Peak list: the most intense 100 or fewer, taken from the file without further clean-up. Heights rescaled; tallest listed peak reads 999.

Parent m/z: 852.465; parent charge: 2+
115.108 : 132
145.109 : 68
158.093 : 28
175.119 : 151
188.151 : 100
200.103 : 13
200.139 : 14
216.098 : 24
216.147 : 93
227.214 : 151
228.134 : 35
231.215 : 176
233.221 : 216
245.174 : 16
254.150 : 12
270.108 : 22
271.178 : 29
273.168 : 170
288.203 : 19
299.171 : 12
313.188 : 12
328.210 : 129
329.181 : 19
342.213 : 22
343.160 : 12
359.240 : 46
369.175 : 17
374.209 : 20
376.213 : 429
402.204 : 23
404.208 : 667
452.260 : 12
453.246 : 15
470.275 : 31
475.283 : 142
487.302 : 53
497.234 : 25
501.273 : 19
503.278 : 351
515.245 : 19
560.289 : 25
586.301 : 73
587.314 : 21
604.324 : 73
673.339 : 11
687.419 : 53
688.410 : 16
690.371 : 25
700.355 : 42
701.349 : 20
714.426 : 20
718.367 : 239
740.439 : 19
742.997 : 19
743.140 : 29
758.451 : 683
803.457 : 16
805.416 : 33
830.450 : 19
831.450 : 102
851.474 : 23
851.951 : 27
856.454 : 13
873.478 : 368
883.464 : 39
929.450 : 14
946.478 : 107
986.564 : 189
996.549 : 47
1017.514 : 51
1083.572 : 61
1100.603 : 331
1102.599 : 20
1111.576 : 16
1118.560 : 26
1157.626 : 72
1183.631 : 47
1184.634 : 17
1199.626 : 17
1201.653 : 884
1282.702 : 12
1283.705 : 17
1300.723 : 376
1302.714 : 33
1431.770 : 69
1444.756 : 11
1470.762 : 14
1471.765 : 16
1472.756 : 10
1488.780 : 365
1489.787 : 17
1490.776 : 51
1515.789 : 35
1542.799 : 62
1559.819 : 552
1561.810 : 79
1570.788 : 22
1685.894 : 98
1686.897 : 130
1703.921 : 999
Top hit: [+144.1021]-AGMVTNIDATVQAIR (0.99)
Chemical formula: C69[13C]3H126N21[15N]O23S; Theoretical neutral mass: 1702.9158 Da; Share of listed intensity explained: 76%; Bonds covered: 14 of 14; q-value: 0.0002; Neutral mass: 1702.915 Da
Peak assignments: 1703.921 = parent+; 1201.653 = y(11)+; 758.451 = y(7)+; 404.208 = b(3)+; 376.213 = a(3)+; 1300.723 = y(12)+; 873.478 = y(8)+; 1488.780 = y(14)+; 503.278 = b(4)+; 1100.603 = y(10)+; 718.367 = b(6)+; 986.564 = y(9)+; 273.168 = b(2)+; 175.119 = y(1)+; 475.283 = a(4)+; 115.108 = reporter; 946.478 = b(8)+; 831.450 = b(7)+; 188.151 = a(1)+; 216.147 = b(1)+; 604.324 = b(5)+; 1431.770 = y(13)+; 145.109 = intact tag; 1083.572 = y(10)-NH3+; 487.302 = y(4)+; 687.419 = y(6)+; 1017.514 = b(9)+; 359.240 = y(3)+; 700.355 = b(6)-H2O+; 228.134 = int NI; 470.275 = y(4)-NH3+; 271.178 = y(2)-NH3+; 158.093 = y(1)-NH3+; 1118.560 = b(10)+; 690.371 = a(6)+; 216.098 = int TN; 342.213 = y(3)-NH3+; 329.181 = int TNI; 288.203 = y(2)+; 740.439 = y(7)-H2O+; 1283.705 = y(12)-NH3+; 1199.626 = b(11)-H2O+; 1489.787 = y(14)+ isotope; 1471.765 = y(14)-NH3+; 803.457 = a(7)+; 245.174 = a(2)+; 1470.762 = y(14)-H2O+; 929.450 = b(8)-NH3+; 200.139 = int NI-CO; 856.454 = y(8)-NH3+; 200.103 = int QA; 1282.702 = y(12)-H2O+; 313.188 = int QAI; 343.160 = int NID; 299.171 = int VQA; 1472.756 = y(14)-NH3+ isotope

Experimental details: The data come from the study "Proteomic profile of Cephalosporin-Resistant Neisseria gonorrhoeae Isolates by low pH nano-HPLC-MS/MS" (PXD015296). Taxon: Neisseria gonorrhoeae. Recorded for this sample: material: cells; medium: GC agar; time: 20 h growth; extract: whole-cell lysate, tryptic peptides; itraq channels: reference strain ATCC 49226 (114) and three cephalosporin-resistant clinical isolates (115, 116, 117). The digesting enzyme was trypsin. The peptides were measured on Q Exactive.